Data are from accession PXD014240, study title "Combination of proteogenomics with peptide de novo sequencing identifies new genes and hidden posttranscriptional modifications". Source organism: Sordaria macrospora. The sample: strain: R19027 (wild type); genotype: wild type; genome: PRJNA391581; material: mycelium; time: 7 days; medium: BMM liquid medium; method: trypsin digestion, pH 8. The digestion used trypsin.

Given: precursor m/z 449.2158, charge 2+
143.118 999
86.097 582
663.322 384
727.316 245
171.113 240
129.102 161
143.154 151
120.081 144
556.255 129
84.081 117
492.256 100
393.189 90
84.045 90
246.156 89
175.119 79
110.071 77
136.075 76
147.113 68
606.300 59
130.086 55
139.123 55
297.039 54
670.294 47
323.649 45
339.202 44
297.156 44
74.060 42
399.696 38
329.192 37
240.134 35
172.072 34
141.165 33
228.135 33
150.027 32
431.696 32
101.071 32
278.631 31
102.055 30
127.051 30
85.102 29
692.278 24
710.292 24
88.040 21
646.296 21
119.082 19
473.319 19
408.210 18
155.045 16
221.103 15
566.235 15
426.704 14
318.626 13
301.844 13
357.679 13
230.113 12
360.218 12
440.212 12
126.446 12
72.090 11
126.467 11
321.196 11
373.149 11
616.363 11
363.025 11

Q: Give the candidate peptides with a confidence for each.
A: GLGNYM(+15.99)AR 99%

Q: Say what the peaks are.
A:
ion	m/z
a2	143.12
Imm-L/I	86.10
y6-CH4SO	663.32
y6	727.32
b2	171.11
y4	556.26
y4-CH4SO	492.26
y3	393.19
y2	246.16
y1	175.12
Imm-Y	136.08
y5-CH4SO	606.30
y5	670.29
y3-CH4SO	329.19
internal-GN	172.07
b3	228.14
y4^2	278.63
y6-NH3	710.29
precursor-H2O^2	440.21